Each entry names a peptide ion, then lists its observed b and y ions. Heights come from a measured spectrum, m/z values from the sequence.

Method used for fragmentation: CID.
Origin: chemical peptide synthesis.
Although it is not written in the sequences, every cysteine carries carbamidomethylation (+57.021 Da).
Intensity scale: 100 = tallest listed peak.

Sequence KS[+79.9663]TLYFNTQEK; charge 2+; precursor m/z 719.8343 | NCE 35
[276.155, 7%] [y2]
[296.101, 13%] [b2]
[397.148, 1%] [b3]
[404.214, 4%] [y3]
[410.686, 1%] [b6^2]
[465.222, 2%] [y7^2]
[467.707, 2%] [b7^2]
[505.262, 35%] [y4]
[510.232, 14%] [b4]
[521.764, 1%] [y8^2]
[619.305, 51%] [y5]
[646.782, 4%] [b10^2]
[673.296, 29%] [b5]
[766.373, 100%] [y6]
[820.364, 20%] [b6]
[929.436, 90%] [y7]
[934.407, 16%] [b7]
[1035.455, 5%] [b8]
[1042.520, 21%] [y8]
[1143.568, 85%] [y9]
[1163.513, 8%] [b9]
[1292.556, 17%] [b10]
[1310.566, 24%] [y10]

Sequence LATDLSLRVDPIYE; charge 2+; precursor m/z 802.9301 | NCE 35
[311.124, 30%] [y2]
[401.203, 3%] [b4]
[424.208, 2%] [y3]
[514.287, 4%] [b5]
[521.261, 58%] [y4]
[542.803, 2%] [b10^2]
[591.330, 8%] [b11^2]
[601.319, 4%] [b6]
[602.832, 1%] [y10^2]
[636.288, 16%] [y5]
[647.872, 11%] [b12^2]
[660.346, 1%] [y11^2]
[710.870, 4%] [y12^2]
[714.403, 4%] [b7]
[729.404, 100%] [b13^2]
[735.356, 9%] [y6]
[746.388, 2%] [y13^2]
[870.504, 18%] [b8]
[891.457, 14%] [y7]
[969.573, 30%] [b9]
[1004.541, 8%] [y8]
[1084.600, 99%] [b10]
[1091.573, 14%] [y9]
[1181.652, 4%] [b11]
[1204.657, 4%] [y10]
[1294.737, 60%] [b12]
[1319.684, 1%] [y11]
[1420.732, 1%] [y12]
[1457.800, 2%] [b13]

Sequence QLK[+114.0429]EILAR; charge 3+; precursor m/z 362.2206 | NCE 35
[175.119, 62%] [y1]
[180.124, 29%] [y3^2]
[236.666, 36%] [y4^2]
[242.150, 15%] [b2]
[246.156, 100%] [y2]
[301.187, 4%] [y5^2]
[307.169, 12%] [b4^2]
[359.240, 5%] [y3]
[420.253, 20%] [b6^2]
[422.256, 39%] [y6^2]
[455.771, 6%] [b7^2]
[472.324, 39%] [y4]
[478.798, 13%] [y7^2]
[484.288, 5%] [b3]
[601.367, 4%] [y5]
[613.330, 3%] [b4]
[726.414, 3%] [b5]